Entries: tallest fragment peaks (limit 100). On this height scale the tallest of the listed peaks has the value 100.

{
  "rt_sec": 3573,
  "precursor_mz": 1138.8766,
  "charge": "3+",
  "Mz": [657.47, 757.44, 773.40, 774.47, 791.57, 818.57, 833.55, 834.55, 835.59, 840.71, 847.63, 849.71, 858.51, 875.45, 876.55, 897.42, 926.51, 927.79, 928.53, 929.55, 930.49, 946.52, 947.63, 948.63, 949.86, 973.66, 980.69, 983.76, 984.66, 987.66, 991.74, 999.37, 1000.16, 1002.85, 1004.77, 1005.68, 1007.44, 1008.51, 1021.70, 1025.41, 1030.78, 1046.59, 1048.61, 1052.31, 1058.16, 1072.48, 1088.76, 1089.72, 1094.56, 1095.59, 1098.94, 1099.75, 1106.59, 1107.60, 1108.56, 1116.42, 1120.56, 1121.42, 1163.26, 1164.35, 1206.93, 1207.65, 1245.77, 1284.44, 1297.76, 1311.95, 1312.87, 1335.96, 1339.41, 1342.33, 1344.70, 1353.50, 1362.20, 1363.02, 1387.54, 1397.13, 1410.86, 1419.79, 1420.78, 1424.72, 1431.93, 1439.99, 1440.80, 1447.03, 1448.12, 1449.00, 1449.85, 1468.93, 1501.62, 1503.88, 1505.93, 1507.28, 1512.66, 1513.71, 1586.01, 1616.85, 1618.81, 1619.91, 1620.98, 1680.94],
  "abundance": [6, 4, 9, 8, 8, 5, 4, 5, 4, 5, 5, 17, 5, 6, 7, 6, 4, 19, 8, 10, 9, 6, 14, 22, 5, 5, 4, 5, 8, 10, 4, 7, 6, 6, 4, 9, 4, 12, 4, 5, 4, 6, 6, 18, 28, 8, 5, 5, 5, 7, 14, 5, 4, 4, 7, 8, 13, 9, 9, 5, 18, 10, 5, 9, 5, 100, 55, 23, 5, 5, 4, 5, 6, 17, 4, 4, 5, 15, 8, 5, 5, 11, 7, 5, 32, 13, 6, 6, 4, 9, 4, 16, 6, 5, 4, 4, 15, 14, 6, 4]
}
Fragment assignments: 847.63 [y7], 927.79 [y16²⁺], 984.66 [y17²⁺], 1098.94 [y19²⁺], 1206.93 [y21²⁺], 1311.95 [y23²⁺], 1363.02 [y24²⁺], 1419.79 [y25²⁺], 1448.12 [y26²⁺], 1058.16 [y28³⁺], 1616.85 [b15], 1284.44 [b23²⁺], 1503.88 [y27-H2O²⁺], 773.40 [b7-H2O]
Proposed peptides:
1. EIFEGNTPLSENDIGVTEDQ(+0.98)FDDAVNFLKR selected as M+1 | good, 90%
PTMs: deamidation on Q20; Elemental formula: C149H225N37O55; Theoretical neutral mass: 3412.5947 Da; From protein: Uncharacterized protein YjcQ (yjcQ, O31639); Location: 13-42; Neutral mass: 3413.608 Da (M+1 peak); Order taken from the database: E1-I2, F3-E4, P8-L9, S10-E11, N12-D13, V16-D23, A24-R30

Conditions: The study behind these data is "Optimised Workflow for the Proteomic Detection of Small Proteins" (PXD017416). The sample is from Bacillus subtilis subsp. subtilis str. 168. Sample conditions: strain: 168 trp+; material: cells (intracellular proteins); extract: Arg-C digest; method: LTQ Orbitrap Elite, CID. Spectra were acquired by CID fragmentation. The fragment scans are low resolution (about ±0.5 m/z).